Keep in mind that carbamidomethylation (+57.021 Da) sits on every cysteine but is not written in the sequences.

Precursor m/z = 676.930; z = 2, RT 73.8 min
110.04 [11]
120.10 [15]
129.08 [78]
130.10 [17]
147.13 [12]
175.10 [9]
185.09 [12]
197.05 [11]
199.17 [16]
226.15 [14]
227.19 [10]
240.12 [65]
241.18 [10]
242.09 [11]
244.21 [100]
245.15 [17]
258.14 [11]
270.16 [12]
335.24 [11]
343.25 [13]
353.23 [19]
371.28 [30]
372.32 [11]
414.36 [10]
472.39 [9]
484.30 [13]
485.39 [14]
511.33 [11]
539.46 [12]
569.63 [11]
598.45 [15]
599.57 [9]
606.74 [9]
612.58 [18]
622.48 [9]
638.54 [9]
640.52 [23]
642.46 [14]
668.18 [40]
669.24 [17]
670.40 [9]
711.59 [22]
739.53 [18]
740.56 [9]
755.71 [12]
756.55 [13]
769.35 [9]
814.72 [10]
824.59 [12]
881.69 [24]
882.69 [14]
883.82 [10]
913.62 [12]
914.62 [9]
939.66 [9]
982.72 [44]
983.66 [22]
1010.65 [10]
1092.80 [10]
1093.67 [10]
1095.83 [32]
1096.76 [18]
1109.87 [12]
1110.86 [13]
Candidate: EKLTGLLLAAVPK
Match probability: 0.99
Mods: none; Molecular formula: C63H113N15O17; Theoretical neutral mass: 1351.8439 Da; Bonds covered: 12 of 12; Organism: Toxoplasma gondii
Assigned peaks: 129.08 y1-H2O+, 147.13 y1+, 226.15 y2-H2O+, 240.12 b2-H2O+, 244.21 y2+, 258.14 b2+, 343.25 y3+ or a3+, 353.23 b3-H2O+, 371.28 b3+, 372.32 b3+ isotope, 414.36 y4+, 472.39 b4+, 485.39 y5+, 511.33 b5-H2O+, 598.45 y6+, 612.58 y12++, 642.46 b6+, 668.18 precursor-H2O++, 711.59 y7+, 824.59 y8+, 881.69 y9+, 882.69 y9+ isotope, 939.66 b9+, 982.72 y10+, 983.66 y10+ isotope, 1010.65 b10+, 1092.80 b11-NH3+, 1095.83 y11+, 1096.76 y11+ isotope, 1109.87 b11+

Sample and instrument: organism=Toxoplasma gondii. Cleavage enzyme: trypsin. The peptides were measured on Orbitrap Eclipse. Expect fragment mass errors of up to 0.5 m/z.